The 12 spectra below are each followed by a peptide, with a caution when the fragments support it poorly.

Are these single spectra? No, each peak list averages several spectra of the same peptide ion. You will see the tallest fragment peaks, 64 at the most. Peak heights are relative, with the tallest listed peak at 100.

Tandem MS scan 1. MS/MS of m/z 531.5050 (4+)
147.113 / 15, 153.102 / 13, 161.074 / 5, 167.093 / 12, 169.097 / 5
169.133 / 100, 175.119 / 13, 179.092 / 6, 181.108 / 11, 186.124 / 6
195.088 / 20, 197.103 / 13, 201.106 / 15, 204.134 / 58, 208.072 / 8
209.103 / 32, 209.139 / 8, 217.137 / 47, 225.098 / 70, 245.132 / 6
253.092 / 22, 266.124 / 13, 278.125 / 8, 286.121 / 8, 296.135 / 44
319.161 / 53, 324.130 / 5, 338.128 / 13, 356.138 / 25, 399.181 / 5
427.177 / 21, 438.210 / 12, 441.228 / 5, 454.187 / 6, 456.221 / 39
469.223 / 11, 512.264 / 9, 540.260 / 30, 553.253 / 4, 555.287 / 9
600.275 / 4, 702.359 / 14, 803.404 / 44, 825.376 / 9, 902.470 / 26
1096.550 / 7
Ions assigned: y1 at 147.113, y2 at 204.134, y3 at 319.161, y4 at 456.221, y5 at 555.287, y6 at 702.359, y7 at 803.404, y8 at 902.470, y10 at 1096.550, b2 at 245.132, b4 at 469.223, b5 at 540.260, b8 at 825.376, y2-H2O at 186.124, y4-H2O at 438.210, a2 at 217.137, a4 at 441.228, a5 at 512.264, GH-CO internal at 167.093, AP internal at 169.097, HA-CO internal at 181.108, GH internal at 195.088, SH-CO internal at 197.103, HA internal at 209.103, SH internal at 225.098, HN[+0.9840] internal at 253.092, AGH internal at 266.124, SHA-H2O internal at 278.125, PMG internal at 286.121, SHA internal at 296.135, MSH-H2O internal at 338.128, MSH internal at 356.138, MSHA internal at 427.177
Rank 1: LMSHAPMGMAGHVTFVHN[+0.9840]GK 0.99
Share of listed intensity explained: 79% | Residues the ladder does not order: L1-M2, S3-H4, P6-G8, M9-A10, G11-H12

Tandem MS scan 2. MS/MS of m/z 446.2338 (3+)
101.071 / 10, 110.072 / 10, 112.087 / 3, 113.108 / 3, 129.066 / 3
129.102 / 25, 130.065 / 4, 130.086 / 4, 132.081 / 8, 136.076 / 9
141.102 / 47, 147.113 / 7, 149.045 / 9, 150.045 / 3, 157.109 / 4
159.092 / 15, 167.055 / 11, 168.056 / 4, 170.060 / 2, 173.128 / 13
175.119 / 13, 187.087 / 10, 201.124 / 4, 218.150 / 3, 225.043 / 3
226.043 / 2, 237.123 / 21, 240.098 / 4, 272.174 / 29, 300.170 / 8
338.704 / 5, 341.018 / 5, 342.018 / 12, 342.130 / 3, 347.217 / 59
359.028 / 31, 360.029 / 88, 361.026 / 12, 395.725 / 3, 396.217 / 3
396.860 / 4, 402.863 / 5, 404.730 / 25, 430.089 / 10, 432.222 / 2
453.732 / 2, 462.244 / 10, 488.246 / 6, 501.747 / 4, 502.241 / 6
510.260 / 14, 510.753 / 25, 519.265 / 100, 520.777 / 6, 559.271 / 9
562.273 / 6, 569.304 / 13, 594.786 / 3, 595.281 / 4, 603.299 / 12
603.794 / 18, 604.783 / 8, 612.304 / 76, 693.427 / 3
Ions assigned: y1 at 175.119, y2 at 272.174, y5 at 693.427, y5²⁺ at 347.217, y6²⁺ at 404.730, y7²⁺ at 462.244, y8²⁺ at 519.265, y9²⁺ at 612.304, b2 at 300.170, y1-H2O at 157.109, y5-NH3²⁺ at 338.704, y6-H2O²⁺ at 395.725, y7-NH3²⁺ at 453.732, y8-H2O²⁺ at 510.260, y8-NH3²⁺ at 510.753, y9-H2O²⁺ at 603.299, y9-NH3²⁺ at 603.794, imm. H at 110.072, imm. R-NH3 at 112.087, imm. W at 159.092
Rank 1: LWNDDHKRPR 0.99
Share of listed intensity explained: 49% | Residues the ladder does not order: H6-R8

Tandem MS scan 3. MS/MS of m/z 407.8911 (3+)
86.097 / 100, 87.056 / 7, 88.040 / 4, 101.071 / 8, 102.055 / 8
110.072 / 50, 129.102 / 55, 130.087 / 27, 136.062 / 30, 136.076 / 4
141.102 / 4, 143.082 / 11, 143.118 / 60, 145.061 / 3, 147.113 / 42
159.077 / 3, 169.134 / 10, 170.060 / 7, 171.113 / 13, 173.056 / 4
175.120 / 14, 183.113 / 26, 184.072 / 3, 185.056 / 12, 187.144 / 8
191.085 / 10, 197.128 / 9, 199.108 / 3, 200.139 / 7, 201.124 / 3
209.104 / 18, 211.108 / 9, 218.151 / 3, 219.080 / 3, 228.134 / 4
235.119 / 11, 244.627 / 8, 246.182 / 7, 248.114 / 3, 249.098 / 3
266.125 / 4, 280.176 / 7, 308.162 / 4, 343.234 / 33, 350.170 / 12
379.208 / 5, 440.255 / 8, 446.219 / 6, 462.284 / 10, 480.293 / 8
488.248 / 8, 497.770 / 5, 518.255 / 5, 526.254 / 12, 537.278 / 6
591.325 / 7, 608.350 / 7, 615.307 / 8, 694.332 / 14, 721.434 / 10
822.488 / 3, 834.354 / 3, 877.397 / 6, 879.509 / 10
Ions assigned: y1 at 147.113, y2 at 246.182, y3 at 343.234, y4 at 480.293, y5 at 608.350, y6 at 721.434, y7 at 822.488, y8 at 879.509, y8²⁺ at 440.255, y9²⁺ at 497.770, b2 at 228.134, y1-H2O at 129.102, y1-NH3 at 130.087, y4-H2O at 462.284, y5-NH3 at 591.325, b2-NH3 at 211.108, a2 at 200.139, N[+0.9840]G-CO internal at 145.061, GT internal at 159.077, PV-CO internal at 169.134, N[+0.9840]G internal at 173.056, PV internal at 197.128, HP internal at 235.119, QH internal at 266.125, LQH internal at 379.208, imm. L/I at 86.097, imm. N at 87.056, imm. Q at 101.071, imm. H at 110.072
Rank 1: LNN[+0.9840]GTLQHPVK 0.99
Share of listed intensity explained: 57% | Residues the ladder does not order: L1-N2

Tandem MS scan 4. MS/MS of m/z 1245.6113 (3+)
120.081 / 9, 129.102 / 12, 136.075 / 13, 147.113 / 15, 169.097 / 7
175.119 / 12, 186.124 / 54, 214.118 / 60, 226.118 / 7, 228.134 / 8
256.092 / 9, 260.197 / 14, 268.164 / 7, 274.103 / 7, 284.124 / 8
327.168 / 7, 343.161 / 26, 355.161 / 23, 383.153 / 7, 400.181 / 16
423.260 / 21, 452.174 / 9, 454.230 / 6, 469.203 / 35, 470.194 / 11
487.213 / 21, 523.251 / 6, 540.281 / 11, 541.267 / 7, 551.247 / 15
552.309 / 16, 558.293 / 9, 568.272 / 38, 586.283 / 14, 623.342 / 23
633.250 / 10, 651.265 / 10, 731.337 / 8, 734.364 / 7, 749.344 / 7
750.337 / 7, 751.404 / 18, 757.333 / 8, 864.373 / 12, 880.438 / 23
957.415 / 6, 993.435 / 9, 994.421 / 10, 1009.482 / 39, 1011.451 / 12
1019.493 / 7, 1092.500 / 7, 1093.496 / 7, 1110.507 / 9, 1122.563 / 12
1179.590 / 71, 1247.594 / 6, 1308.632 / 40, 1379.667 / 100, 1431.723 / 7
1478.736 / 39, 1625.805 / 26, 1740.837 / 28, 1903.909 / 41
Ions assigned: y1 at 175.119, y9 at 1019.493, y11 at 1247.594, y13 at 1431.723, b22-NH3²⁺ at 1179.590, imm. F at 120.081, imm. Y at 136.075
Rank 1: LN[+0.9840]PGEAM[+15.9949]FLFAETPHAYLQGVALEVMANSDNVLR 0.55; or PTHM[+15.9949]IGGYAHLAYGFNYYGTVGSNRDEFVVVRK 0.15; or none of these 0.30
More than one peptide fits the precursor and some of the fragments.

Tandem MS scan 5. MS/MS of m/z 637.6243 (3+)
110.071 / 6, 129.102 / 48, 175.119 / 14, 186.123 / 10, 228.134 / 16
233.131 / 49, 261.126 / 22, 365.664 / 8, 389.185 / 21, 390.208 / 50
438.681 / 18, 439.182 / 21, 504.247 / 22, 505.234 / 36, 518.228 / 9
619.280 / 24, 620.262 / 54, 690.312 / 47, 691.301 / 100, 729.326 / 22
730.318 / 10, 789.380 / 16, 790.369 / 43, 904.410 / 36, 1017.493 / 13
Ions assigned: y1 at 175.119, y4 at 390.208, y5 at 505.234, y6 at 620.262, y7 at 691.301, y8 at 790.369, y9 at 904.410, y10 at 1017.493, b2 at 261.126, b3 at 389.185, b4 at 518.228, b6-H2O at 729.326, a2 at 233.131, LN internal at 228.134, b6-H2O isotope at 730.318
Rank 1: M[+15.9949]IQEQTM[+15.9949]LNVADN[+0.9840]SGAR 0.90; or M[+15.9949]IQEQTM[+15.9949]LN[+0.9840]VADNSGAR 0.05
The peaks do not settle the modification site.
Share of listed intensity explained: 69% | Residues the ladder does not order: M1-I2, Q5-M7, S14-A16

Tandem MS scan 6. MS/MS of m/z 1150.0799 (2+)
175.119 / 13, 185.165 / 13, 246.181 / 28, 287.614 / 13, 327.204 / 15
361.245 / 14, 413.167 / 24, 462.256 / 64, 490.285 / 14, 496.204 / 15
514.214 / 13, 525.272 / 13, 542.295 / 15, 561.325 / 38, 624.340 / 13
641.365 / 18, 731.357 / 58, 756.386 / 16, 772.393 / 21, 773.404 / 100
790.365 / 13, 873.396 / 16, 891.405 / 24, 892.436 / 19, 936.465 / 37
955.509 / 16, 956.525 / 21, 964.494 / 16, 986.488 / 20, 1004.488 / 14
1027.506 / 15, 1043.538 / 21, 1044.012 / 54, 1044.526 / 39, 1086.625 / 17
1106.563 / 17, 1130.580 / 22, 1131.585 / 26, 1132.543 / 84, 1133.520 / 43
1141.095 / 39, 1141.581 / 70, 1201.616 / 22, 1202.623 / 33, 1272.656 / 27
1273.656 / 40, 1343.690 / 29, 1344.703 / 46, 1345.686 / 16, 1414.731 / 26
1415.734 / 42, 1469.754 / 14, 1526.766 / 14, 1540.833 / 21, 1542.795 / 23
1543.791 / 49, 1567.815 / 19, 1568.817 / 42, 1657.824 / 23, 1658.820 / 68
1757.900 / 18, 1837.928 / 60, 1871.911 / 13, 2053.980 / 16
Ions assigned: y2 at 246.181, y4 at 462.256, y7 at 731.357, y10 at 1043.538, y11 at 1130.580, y12 at 1201.616, y13 at 1272.656, y14 at 1343.690, y15 at 1414.731, y16 at 1543.791, y16²⁺ at 772.393, y17 at 1658.820, y19 at 1871.911, y19²⁺ at 936.465, y21²⁺ at 1044.012, b3 at 327.204, b5 at 542.295, b6 at 641.365, b7 at 756.386, b10 at 1027.506, b15 at 1469.754, b16 at 1568.817, b19 at 1837.928, b21 at 2053.980, y16-NH3 at 1526.766, b5-NH3 at 525.272, b6-NH3 at 624.340, a2 at 185.165, parent-H2O²⁺ at 1141.095, parent-NH3²⁺ at 1141.581, y21²⁺ isotope at 1044.526, y11 isotope at 1131.585, y13 isotope at 1273.656, y14 isotope at 1344.703, y14 2nd isotope at 1345.686, y15 isotope at 1415.734
Rank 1: LVNTNVDQ[+0.9840]AAAASGRVPGDSEVK 0.95
Share of listed intensity explained: 61% | Residues the ladder does not order: L1-V2, G14-R15, P17-D19, S20-E21, V22-K23

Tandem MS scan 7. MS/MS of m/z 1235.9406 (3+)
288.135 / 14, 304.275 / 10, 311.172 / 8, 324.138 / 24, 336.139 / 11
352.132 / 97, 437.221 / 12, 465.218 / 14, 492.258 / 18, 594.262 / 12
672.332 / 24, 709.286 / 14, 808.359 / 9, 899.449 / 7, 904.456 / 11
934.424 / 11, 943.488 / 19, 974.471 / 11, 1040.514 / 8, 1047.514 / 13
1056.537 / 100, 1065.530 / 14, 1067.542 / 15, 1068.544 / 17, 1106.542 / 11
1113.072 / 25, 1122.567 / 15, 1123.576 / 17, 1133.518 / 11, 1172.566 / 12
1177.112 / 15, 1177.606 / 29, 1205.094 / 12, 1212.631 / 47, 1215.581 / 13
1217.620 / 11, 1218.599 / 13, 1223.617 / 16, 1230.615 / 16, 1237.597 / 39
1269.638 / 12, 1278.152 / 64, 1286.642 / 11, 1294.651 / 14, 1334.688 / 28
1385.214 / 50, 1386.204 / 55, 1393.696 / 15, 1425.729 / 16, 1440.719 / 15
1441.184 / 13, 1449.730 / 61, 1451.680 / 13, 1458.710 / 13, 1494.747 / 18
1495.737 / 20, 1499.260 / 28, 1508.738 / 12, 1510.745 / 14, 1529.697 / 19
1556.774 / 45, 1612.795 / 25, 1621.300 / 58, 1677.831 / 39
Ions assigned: y17²⁺ at 943.488, y19²⁺ at 1056.537, y20²⁺ at 1113.072, y21²⁺ at 1177.112, y22²⁺ at 1212.631, y23²⁺ at 1278.152, y24²⁺ at 1334.688, y25²⁺ at 1385.214, y26²⁺ at 1449.730, y27²⁺ at 1499.260, y28²⁺ at 1556.774, y29²⁺ at 1621.300, y30²⁺ at 1677.831, b3 at 352.132, b4 at 465.218, b5 at 594.262, b6 at 709.286, b7 at 808.359, y19-H2O²⁺ at 1047.514, y23-NH3²⁺ at 1269.638, y26-H2O²⁺ at 1440.719, y29-NH3²⁺ at 1612.795, b3-CH4SO at 288.135, b10-H2O at 1133.518, a3 at 324.138, a4 at 437.221, y21²⁺ isotope at 1177.606
Rank 1: M[+15.9949]GFIEDVETIMAQIPEGHQTALFSATMPEAIRR 0.90
Share of listed intensity explained: 61% | Residues the ladder does not order: M1-F3, P15-E16, G17-R33

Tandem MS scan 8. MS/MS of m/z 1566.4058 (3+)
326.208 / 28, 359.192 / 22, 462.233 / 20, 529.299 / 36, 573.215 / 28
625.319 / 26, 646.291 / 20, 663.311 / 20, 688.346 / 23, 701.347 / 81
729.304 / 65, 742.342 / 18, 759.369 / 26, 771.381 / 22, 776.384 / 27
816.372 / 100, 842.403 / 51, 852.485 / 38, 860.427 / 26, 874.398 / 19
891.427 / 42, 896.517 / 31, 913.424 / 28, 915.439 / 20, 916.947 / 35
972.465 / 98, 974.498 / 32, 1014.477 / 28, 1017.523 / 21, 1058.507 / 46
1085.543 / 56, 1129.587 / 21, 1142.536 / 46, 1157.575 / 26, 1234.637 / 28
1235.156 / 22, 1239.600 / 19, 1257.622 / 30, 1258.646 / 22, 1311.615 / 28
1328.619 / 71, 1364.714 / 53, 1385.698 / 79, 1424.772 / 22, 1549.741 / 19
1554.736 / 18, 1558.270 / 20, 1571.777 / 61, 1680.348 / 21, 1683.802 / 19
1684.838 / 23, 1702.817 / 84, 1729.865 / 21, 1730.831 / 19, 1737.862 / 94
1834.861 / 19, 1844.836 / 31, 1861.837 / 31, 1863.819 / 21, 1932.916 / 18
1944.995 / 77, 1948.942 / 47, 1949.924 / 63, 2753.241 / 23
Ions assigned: y3 at 359.192, y5 at 529.299, y7 at 701.347, y8 at 816.372, y9 at 915.439, y10 at 972.465, y11 at 1085.543, y13 at 1257.622, y15 at 1385.698, y16 at 1571.777, y17 at 1684.838, y19 at 1944.995, b4 at 462.233, b6 at 663.311, b7 at 776.384, b8 at 891.427, b16 at 1834.861, b17 at 1949.924, b24 at 2753.241, y13-H2O at 1239.600, y14-NH3 at 1311.615, y16-NH3 at 1554.736, b6-NH3 at 646.291, b7-NH3 at 759.369, b8-NH3 at 874.398, PYIWGA internal at 688.346, y13 isotope at 1258.646
Rank 1: LSNFSNLDPDMLN[+0.9840]KPFDPNNDYSIPYIWGATAIGVN[+0.9840]GDAVDPK 0.60; or LSNFSNLDPDMLNKPFDPNN[+0.9840]DYSIPYIWGATAIGVN[+0.9840]GDAVDPK 0.15; or LSNFSNLDPDMLNKPFDPN[+0.9840]NDYSIPYIWGATAIGVN[+0.9840]GDAVDPK 0.10
The peaks do not settle the modification site.

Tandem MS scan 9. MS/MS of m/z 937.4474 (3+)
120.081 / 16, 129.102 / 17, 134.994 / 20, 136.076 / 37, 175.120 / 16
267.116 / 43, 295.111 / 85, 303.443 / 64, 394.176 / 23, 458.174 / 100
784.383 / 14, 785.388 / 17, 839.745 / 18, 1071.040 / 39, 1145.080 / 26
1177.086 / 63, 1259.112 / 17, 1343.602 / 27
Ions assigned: y1 at 175.120, y15 at 1343.602, y17²⁺ at 785.388, y22²⁺ at 1071.040, y24²⁺ at 1177.086, b2 at 295.111, b3 at 458.174, y24-CH4SO²⁺ at 1145.080, b3-CH4SO at 394.176, a2 at 267.116, imm. F at 120.081, imm. Y at 136.076
Rank 1: M[+15.9949]FYPDPFDVIIIGGGHAGTEAAM[+15.9949]AAAR 0.60; or none of these 0.40

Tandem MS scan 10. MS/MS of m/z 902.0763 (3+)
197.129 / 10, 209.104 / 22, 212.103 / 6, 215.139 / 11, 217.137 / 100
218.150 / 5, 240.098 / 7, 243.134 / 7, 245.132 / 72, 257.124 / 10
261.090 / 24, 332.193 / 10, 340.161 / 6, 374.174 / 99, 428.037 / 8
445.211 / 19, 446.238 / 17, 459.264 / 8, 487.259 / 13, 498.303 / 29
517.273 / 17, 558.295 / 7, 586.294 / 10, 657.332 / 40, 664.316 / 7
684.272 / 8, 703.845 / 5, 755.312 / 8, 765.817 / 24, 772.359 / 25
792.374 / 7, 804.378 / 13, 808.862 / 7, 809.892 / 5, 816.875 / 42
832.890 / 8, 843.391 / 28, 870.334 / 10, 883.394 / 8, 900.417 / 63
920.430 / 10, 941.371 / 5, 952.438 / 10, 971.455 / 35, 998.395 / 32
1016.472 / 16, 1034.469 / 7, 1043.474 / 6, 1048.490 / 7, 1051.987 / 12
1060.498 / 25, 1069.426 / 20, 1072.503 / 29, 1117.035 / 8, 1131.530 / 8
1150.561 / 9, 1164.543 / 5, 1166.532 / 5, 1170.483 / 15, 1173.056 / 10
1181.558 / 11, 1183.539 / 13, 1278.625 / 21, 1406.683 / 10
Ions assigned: y2 at 218.150, y3 at 332.193, y4 at 446.238, y5 at 517.273, y6 at 684.272, y7 at 755.312, y8 at 870.334, y9 at 941.371, y10 at 998.395, y11 at 1069.426, y12 at 1170.483, b2 at 245.132, b3 at 374.174, b4 at 487.259, b5 at 558.295, b10 at 1150.561, b11 at 1278.625, b12 at 1406.683, b12²⁺ at 703.845, y6-H3PO4 at 586.294, y7-H3PO4 at 657.332, y8-H3PO4 at 772.359, y9-H3PO4 at 843.391, y10-H3PO4 at 900.417, y11-H3PO4 at 971.455, y12-H3PO4 at 1072.503, y17-H3PO4²⁺ at 832.890, y21-H3PO4²⁺ at 1060.498, y22-H3PO4²⁺ at 1117.035, y23-H3PO4²⁺ at 1181.558, b14-NH3²⁺ at 809.892, a2 at 217.137, a4 at 459.264, HA internal at 209.104, EI-CO internal at 215.139, EI internal at 243.134, QQ internal at 257.124, ME internal at 261.090, MEIA internal at 445.211
Rank 1: LMEIAQQQHAQQQTAGADAS[+79.9663]ANNAK 0.99
Share of listed intensity explained: 75% | Residues the ladder does not order: L1-M2, Q6-A10, A24-K25

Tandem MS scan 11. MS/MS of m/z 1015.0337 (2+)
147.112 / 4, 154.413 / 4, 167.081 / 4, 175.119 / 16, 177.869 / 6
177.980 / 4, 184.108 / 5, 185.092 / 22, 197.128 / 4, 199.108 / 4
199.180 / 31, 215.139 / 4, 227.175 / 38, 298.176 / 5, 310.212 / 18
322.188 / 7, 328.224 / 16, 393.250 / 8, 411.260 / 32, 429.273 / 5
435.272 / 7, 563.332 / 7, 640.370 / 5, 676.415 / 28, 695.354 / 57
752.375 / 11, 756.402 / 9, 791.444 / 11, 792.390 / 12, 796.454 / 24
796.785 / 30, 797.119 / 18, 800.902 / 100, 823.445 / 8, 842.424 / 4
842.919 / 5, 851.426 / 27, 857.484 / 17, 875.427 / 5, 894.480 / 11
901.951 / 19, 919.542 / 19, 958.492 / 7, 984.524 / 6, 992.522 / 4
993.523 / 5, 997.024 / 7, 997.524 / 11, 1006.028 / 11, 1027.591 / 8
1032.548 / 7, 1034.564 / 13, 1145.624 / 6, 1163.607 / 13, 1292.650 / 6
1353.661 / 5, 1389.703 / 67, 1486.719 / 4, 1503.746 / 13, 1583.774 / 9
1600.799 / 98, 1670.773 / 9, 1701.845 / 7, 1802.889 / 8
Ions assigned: y1 at 175.119, y2 at 322.188, y3 at 435.272, y4 at 563.332, y5 at 676.415, y6 at 791.444, y7 at 919.542, y8 at 1034.564, y9 at 1163.607, y10 at 1292.650, y11 at 1389.703, y11²⁺ at 695.354, y12 at 1503.746, y12²⁺ at 752.375, y13 at 1600.799, y13²⁺ at 800.902, y14 at 1701.845, y14²⁺ at 851.426, y15 at 1802.889, y15²⁺ at 901.951, y16²⁺ at 958.492, b2 at 227.175, b3 at 328.224, b4 at 429.273, b6 at 640.370, b12 at 1353.661, y12-NH3 at 1486.719, y13-NH3 at 1583.774, y13-NH3²⁺ at 792.390, y14-H2O²⁺ at 842.424, y14-NH3²⁺ at 842.919, b3-H2O at 310.212, b4-H2O at 411.260, a2 at 199.180, parent-H2O²⁺ at 1006.028, LT-H2O internal at 197.128, TP internal at 199.108, LT internal at 215.139
Rank 1: LLTTPNPEEDKDLQLFR 0.99
Share of listed intensity explained: 75% | Residues the ladder does not order: none

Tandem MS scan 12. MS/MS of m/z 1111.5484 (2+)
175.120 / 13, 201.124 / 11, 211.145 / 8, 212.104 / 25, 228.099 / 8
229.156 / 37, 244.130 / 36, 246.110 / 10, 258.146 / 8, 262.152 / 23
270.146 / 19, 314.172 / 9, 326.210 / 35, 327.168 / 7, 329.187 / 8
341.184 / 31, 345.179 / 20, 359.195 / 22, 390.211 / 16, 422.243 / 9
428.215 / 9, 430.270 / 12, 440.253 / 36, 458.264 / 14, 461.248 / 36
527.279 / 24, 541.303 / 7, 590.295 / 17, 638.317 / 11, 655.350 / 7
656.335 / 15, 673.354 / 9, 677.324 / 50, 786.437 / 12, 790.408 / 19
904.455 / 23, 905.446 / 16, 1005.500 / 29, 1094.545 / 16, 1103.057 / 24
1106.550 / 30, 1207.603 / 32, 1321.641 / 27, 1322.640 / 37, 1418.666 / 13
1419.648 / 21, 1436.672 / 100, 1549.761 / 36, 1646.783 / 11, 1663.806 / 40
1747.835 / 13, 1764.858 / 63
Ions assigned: y1 at 175.120, y2 at 262.152, y3 at 390.211, y4 at 461.248, y5 at 590.295, y6 at 677.324, y7 at 790.408, y8 at 904.455, y9 at 1005.500, y10 at 1106.550, y11 at 1207.603, y12 at 1321.641, y13 at 1436.672, y14 at 1549.761, y15 at 1663.806, y16 at 1764.858, b2 at 201.124, b4 at 359.195, b5 at 458.264, b7 at 673.354, b8 at 786.437, y13-H2O at 1418.666, y13-NH3 at 1419.648, y15-NH3 at 1646.783, y16-NH3 at 1747.835, b3-H2O at 270.146, b4-H2O at 341.184, b5-H2O at 440.253, b6-H2O at 541.303, b7-H2O at 655.350, b7-NH3 at 656.335, a5 at 430.270, SSA-H2O internal at 228.099, SSA internal at 246.110, SAV internal at 258.146, TNL internal at 329.187, SSAV internal at 345.179, y8 isotope at 905.446, y12 isotope at 1322.640
Rank 1: LSSAVTNLN[+0.9840]NTTTNLSEAQSR 0.50; or LSSAVTNLNN[+0.9840]TTTNLSEAQSR 0.45
The peaks do not settle the modification site.

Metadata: Taxon: Escherichia coli. The experiment used HCD for fragmentation.